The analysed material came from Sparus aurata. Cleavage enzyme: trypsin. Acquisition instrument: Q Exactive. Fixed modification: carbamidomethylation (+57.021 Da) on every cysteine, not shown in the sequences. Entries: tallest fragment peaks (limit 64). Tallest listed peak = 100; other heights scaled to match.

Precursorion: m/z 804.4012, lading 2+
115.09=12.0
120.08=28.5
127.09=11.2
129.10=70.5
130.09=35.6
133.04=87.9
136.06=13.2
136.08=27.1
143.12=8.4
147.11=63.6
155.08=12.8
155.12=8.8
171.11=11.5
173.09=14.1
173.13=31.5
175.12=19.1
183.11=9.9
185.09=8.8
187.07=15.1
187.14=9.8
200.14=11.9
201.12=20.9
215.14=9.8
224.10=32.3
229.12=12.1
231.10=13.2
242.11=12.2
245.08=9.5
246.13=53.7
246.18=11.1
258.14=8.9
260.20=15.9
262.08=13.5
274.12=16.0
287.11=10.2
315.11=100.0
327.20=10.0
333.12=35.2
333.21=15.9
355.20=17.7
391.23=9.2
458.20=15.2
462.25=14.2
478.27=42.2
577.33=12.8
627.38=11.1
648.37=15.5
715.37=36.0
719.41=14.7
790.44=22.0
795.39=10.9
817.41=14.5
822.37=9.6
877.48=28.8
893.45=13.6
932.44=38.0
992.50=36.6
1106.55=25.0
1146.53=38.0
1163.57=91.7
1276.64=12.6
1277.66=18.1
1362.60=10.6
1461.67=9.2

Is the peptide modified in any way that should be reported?
No, there is none to report.

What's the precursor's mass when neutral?
Taking the proton mass 1.00728 off the m/z and then multiplying by 2 gives 1606.788 Da.

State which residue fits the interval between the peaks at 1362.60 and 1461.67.
Gap of 99.07 observed, consistent with residue mass 99.07 for valine (V).

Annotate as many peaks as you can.
- y1 +K, 147.11
- y2 +V, 246.18
- y3 +S, 333.21
- y4 +E, 462.25
- b4, 458.20
- b7 +FVL, 817.41
- b8 +D, 932.44
- b10 +VD, 1146.53
- b12 +ES, 1362.60
- b13 +V, 1461.67
- y1-H2O, 129.10
- y1-NH3, 130.09
- precursor-H2O++, 795.39
- F immonium, 120.08

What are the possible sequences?
GREDFVLDVDESVK
Estimated confidence: strong

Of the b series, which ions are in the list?
b4, b7, b8, b10, b12 and b13.

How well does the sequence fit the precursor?
Calculated m/z: 804.3992; error: +2.5 ppm.